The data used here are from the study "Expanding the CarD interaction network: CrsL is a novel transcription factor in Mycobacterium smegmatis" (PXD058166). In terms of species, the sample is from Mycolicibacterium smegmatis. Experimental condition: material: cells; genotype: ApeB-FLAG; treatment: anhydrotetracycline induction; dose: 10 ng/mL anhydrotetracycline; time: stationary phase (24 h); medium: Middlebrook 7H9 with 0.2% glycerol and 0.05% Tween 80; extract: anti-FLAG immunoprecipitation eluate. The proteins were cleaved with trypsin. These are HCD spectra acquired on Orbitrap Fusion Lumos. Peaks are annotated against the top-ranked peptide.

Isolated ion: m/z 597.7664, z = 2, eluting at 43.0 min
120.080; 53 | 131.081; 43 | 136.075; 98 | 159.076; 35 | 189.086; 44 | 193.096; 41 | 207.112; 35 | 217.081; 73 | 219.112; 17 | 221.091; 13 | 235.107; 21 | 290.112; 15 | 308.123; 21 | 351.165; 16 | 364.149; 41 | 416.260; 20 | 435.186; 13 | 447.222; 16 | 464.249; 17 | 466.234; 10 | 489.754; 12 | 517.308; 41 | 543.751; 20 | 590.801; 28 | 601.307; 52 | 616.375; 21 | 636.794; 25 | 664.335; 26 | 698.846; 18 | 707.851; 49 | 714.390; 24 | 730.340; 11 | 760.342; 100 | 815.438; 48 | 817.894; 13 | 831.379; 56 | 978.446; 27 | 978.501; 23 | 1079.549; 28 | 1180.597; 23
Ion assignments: 760.342 [y6], 831.379 [y7 +A], 978.446 [y8 +F], 217.081 [b2 +SE], 364.149 [b3 +F], 435.186 [b4 +A], 189.086 [a2], 290.112 [int(YGS-H2O)], 308.123 [int(YGS)], 120.080 [Imm-F], 136.075 [Imm-Y]
Candidates, best first:
1. SEFAYGSFMR, probability 0.90
Modified residues: none
Intensity explained: 42%
From protein: Heat shock protein hspX (hspX, I7FFV0)
Taxon: Mycolicibacterium smegmatis